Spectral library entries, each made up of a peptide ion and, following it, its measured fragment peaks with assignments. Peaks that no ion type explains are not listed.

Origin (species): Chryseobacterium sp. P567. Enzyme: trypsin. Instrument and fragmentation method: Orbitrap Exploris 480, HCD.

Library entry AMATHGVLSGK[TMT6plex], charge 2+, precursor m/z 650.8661
#1 m/z=110.071 | h=47 | label=immonium H
#2 m/z=175.090 | h=8 | label=a_2
#3 m/z=230.170 | h=100 | label=cleaved tag
#4 m/z=274.122 | h=7 | label=b_3
#5 m/z=294.155 | h=8 | label=internal-HGV
#6 m/z=376.276 | h=77 | label=y_1
#7 m/z=433.297 | h=15 | label=y_2
#8 m/z=463.784 | h=21 | label=y_7^2
#9 m/z=520.330 | h=45 | label=y_3
#10 m/z=569.249 | h=17 | label=b_6
#11 m/z=633.415 | h=41 | label=y_4
#12 m/z=668.317 | h=12 | label=b_7
#13 m/z=732.483 | h=18 | label=y_5
#14 m/z=789.503 | h=73 | label=y_6
#15 m/z=926.560 | h=14 | label=y_7
Posterior probability: 0.99

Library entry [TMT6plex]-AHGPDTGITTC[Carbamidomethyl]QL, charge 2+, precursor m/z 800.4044
#1 m/z=110.071 | h=18 | label=immonium H
#2 m/z=133.043 | h=30 | label=immonium C(cam)
#3 m/z=230.170 | h=100 | label=cleaved tag
#4 m/z=242.149 | h=28 | label=y_2-H2O
#5 m/z=243.134 | h=31 | label=y_2-NH3
#6 m/z=260.160 | h=14 | label=y_2
#7 m/z=301.207 | h=18 | label=b_1
#8 m/z=403.164 | h=22 | label=y_3-NH3
#9 m/z=420.190 | h=10 | label=y_3
#10 m/z=424.216 | h=45 | label=b_7-H2O^2
#11 m/z=433.222 | h=95 | label=b_7^2
#12 m/z=438.265 | h=50 | label=b_2
#13 m/z=489.763 | h=55 | label=b_8^2
#14 m/z=495.290 | h=24 | label=b_3
#15 m/z=531.284 | h=61 | label=b_9-H2O^2
#16 m/z=540.286 | h=22 | label=b_9^2
#17 m/z=581.806 | h=13 | label=b_10-H2O^2
#18 m/z=707.369 | h=38 | label=b_5
#19 m/z=865.436 | h=42 | label=b_7
#20 m/z=950.523 | h=33 | label=a_8
#21 m/z=978.521 | h=54 | label=b_8
#22 m/z=1061.554 | h=19 | label=b_9-H2O
#23 m/z=1079.565 | h=12 | label=b_9
#24 m/z=1162.605 | h=12 | label=b_10-H2O
#25 m/z=1180.611 | h=10 | label=b_10
Posterior probability: 0.99